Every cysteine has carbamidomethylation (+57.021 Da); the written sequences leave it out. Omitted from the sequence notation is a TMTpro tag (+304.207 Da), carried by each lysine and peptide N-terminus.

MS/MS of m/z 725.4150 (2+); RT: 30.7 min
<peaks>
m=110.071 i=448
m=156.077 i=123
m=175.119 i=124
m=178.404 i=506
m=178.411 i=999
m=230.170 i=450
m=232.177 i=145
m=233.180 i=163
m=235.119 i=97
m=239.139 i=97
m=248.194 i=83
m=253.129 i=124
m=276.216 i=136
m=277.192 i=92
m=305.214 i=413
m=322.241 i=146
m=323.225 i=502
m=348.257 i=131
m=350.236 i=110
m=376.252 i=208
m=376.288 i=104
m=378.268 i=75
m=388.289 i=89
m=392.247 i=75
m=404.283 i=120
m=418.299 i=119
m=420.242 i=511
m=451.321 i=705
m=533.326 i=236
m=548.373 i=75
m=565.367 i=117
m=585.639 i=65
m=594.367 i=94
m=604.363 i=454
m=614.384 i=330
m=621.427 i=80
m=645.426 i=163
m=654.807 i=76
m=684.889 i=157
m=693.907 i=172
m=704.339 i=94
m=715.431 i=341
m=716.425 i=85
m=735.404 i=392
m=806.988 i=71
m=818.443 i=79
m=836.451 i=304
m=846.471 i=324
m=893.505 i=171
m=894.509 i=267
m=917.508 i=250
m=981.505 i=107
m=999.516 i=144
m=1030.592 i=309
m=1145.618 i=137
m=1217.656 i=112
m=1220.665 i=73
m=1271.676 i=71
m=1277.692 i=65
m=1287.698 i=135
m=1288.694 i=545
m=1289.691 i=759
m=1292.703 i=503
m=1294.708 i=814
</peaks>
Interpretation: DLAMTYK
Assignment confidence: high, 99%
PTMs: only the fixed ones | Theoretical neutral mass: 1448.8194 Da | Explained intensity: 33% | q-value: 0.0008 | Taxon: Homo sapiens | Measured neutral mass: 1448.815 Da | Residues whose order the peaks leave open: none
Interpreted peaks:
305.214,whole tag
392.247,a1
420.242,b1
451.321,y1
533.326,b2
604.363,b3
614.384,y2
715.431,y3
735.404,b4
818.443,b5-H2O
836.451,b5
846.471,y4
917.508,y5
981.505,b6-H2O
999.516,b6
1030.592,y6

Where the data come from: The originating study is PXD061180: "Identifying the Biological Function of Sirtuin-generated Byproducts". The origin of the sample is Homo sapiens. Sample conditions: strain: HCT116; material: cell lysate; extract: soluble fraction after 48-58 °C heat gradient; multiplexed treatments: water control, O-acetyl-ADP-ribose, ADP-ribose, nicotinamide, NAD, AMP (1 mM each). Proteins were proteolysed with trypsin. Instrument and fragmentation method: Orbitrap Fusion Lumos, HCD.